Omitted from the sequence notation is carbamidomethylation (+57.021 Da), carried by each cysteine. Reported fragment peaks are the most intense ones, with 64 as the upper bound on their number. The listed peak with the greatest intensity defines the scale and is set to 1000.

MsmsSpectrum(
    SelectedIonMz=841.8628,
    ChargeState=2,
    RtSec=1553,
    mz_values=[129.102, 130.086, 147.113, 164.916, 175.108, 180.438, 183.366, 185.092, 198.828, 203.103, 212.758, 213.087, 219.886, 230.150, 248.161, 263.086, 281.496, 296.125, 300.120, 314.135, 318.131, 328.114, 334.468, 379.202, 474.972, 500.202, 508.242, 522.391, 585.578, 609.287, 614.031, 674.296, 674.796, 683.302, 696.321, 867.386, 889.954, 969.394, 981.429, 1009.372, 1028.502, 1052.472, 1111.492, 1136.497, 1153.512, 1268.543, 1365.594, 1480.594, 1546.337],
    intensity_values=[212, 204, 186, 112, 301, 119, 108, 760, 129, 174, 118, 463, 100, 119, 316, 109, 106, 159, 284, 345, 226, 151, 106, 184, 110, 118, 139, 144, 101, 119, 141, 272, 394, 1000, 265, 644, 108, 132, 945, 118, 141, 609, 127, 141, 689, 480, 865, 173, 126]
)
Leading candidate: TTDPDTANGNSTEMTK, probability 0.99
Mods: none; Elemental formula: C65H107N19O31S; Precursor mass error: +0.6 ppm; Cleavages seen: 13 of 15; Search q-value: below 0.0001; Species: Trichoplusia ni; Precursor neutral mass: 1681.711 Da
Peak assignments:
y1-H2O	129.102
y1-NH3	130.086
y1	147.113
a2	175.108
b2-H2O	185.092
b2	203.103
int. DP	213.087
y2-H2O	230.150
y2	248.161
int. TDP-H2O	296.125
b3-H2O	300.120
int. TDP	314.135
b3	318.131
int. DPD	328.114
y3	379.202
y4	508.242
y5	609.287
y13-H2O++	674.296
y13-NH3++	674.796
y13++	683.302
y6	696.321
y8	867.386
b10-H2O	969.394
y9	981.429
y10	1052.472
y11-NH3	1136.497
y11	1153.512
y12	1268.543
y13	1365.594

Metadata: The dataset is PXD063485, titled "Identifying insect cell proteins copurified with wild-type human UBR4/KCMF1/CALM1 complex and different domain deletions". This one is from Trichoplusia ni. Complexes overexpressed in High Five cells, purified by HisTrap and size-exclusion chromatography; in-solution urea denaturation, DTT/IAA, digestion with trypsin, LysC or AspN (semi-specific N-terminal search); Orbitrap Exploris 480. Protease used: trypsin. Instrument = Orbitrap Exploris 480; fragmentation = HCD.